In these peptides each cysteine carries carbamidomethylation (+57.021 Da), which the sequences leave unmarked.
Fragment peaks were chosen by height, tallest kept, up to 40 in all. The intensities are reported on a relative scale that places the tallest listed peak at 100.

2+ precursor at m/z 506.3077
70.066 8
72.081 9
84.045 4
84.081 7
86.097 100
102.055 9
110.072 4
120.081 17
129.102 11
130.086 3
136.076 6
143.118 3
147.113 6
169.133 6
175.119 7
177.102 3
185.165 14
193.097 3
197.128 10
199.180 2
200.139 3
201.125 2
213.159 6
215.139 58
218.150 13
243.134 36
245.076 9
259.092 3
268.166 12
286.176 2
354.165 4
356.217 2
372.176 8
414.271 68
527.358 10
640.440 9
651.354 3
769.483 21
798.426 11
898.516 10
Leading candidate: LEELLPVAK [near certain, 99%]
Monoisotopic mass: 1010.6012 Da | Mass error: -0.3 ppm | Cleavages seen: 7 of 8 | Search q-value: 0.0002 | Protein match: NADP-dependent oxidoreductase domain-containing protein (BJF96_g9469, A0A2J8DSQ4) | Taxon: Verticillium dahliae | Measured neutral mass: 1010.601 Da
Fragment assignments:
86.097,imm. L/I
414.271,y4
215.139,a2
243.134,b2
769.483,y7
218.150,y2
268.166,int(PVA)
129.102,y1-H2O
527.358,y5
898.516,y8
197.128,int(PV)
640.440,y6
102.055,imm. E
72.081,imm. V
372.176,b3
70.066,imm. P
84.081,imm. K-NH3
169.133,int(PV-CO)
147.113,y1
354.165,b3-H2O
84.045,imm. E-H2O
200.139,y2-H2O
130.086,y1-NH3
259.092,int(EE)
356.217,int(ELL)
201.125,y2-NH3

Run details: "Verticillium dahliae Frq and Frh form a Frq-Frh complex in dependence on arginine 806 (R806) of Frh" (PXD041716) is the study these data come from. The sample material stems from Verticillium dahliae JR2. Experimental condition: strain: JR2; material: mycelium; medium: simulated xylem medium; time: 2 days; extract: GFP pull-down eluate. Protease used: trypsin. For these measurements the instrument was Q Exactive HF. Multiply charged fragments may be listed at their singly charged m/z, since the data were charge-deconvoluted.